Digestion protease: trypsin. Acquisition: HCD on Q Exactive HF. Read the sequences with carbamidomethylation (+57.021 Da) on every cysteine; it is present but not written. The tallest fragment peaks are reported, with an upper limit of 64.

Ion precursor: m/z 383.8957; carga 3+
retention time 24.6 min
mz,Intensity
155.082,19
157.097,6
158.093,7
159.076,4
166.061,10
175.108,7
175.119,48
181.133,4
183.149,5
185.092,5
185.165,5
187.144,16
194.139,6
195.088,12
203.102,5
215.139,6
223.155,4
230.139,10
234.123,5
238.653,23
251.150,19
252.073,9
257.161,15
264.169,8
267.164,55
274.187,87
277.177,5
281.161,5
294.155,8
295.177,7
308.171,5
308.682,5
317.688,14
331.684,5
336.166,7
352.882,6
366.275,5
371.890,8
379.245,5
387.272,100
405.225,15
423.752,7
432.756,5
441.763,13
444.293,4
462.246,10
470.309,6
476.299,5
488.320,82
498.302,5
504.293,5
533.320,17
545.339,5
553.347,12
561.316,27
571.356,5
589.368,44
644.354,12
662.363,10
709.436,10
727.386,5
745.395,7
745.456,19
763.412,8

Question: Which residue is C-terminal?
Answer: That is arginine (R).

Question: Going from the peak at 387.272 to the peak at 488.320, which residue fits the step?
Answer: The gap equals 101.048 and corresponds to threonine (T), which has a residue mass of 101.048.

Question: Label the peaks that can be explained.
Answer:
387.272  y3
274.187  y2
488.320  y4
175.119  y1
589.368  y5
561.316  b6
745.456  y7
251.150  internal IH
155.082  b2
533.320  a6
187.144  internal TI-CO
257.161  y2-NH3
405.225  b4
441.763  y8(2+)
195.088  internal HG
644.354  b7-H2O
462.246  b5
662.363  b7
763.412  b8
294.155  internal HGV
175.108  internal TT-CO
745.395  b8-H2O
158.093  y1-NH3
157.097  internal GV
215.139  internal TI
194.139  y3(2+)
470.309  y4-H2O
185.092  internal TT-H2O
308.171  internal IHG
432.756  y8-H2O(2+)
504.293  internal PIHGV
498.302  y9(2+)
331.684  b7(2+)
571.356  y5-H2O
203.102  internal TT
281.161  b6(2+)
223.155  internal IH-CO

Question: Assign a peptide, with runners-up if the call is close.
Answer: GPIHGVTTIVR, very high

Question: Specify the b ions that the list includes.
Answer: b2, b4, b5, b6, b7 and b8.

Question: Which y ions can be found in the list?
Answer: y1, y2, y3, y4, y5, y7, y8 and y9.

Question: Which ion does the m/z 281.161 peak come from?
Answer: At m/z 281.161 the ion is b6(2+), which denotes the first 6 residues (GPIHGV), charge 2+.

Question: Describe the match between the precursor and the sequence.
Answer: Error in ppm: -1.1 (calculated m/z 383.8961).